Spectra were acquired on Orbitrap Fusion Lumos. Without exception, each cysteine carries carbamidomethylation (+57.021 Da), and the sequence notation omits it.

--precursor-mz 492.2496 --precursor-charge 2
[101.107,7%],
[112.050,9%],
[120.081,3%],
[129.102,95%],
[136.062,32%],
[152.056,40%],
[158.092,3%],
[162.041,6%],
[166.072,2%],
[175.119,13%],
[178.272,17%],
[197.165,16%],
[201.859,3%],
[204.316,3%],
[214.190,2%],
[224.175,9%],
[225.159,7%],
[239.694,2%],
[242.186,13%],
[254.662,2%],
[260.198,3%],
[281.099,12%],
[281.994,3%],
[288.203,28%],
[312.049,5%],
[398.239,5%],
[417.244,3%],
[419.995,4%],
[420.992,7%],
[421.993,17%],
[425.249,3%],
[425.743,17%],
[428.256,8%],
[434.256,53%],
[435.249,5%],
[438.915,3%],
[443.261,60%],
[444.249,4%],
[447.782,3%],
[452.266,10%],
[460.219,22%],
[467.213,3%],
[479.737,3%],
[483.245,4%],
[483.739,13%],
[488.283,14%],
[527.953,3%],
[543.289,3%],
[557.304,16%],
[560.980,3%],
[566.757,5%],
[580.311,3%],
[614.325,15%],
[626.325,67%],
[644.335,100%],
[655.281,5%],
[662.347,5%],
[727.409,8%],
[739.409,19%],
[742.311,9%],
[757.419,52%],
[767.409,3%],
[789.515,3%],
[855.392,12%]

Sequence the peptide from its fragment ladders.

The precursor is at m/z 492.2496, its charge is 2+, and its neutral mass is 982.485 Da.

With water plus a proton (19.018) as the starting point, the y ladder from the C-terminus reads:
y1 175.119: +156.101 = R
y2 288.203: +113.084 = L/I
y3 417.244: +129.041 = E
y4 488.283: +71.039 = A
y5 655.281: +166.998 = S(+79.97)
y6 742.311: +87.030 = S
y7 855.392: +113.081 = L/I
Beyond the last y ion, up to the whole peptide (MH+): 128.10 = K

The peptide in the match is KLSS[+79.9663]AELR, at 982.485 Da by calculation. The ladders do not distinguish L from I.

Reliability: near certain
Assigned peaks:
- a1, 101.107
- y1-NH3, 158.092
- y1, 175.119
- a2, 214.190
- b2-H2O, 224.175
- b2-NH3, 225.159
- b2, 242.186
- y2, 288.203
- b4-H3PO4, 398.239
- y3, 417.244
- parent-H3PO4++, 443.261
- parent-H2O++, 483.245
- parent-NH3++, 483.739
- y4, 488.283
- y5-H3PO4, 557.304
- y6-H3PO4, 644.335
- y5, 655.281
- y6, 742.311
- y7-H3PO4, 757.419
- y7, 855.392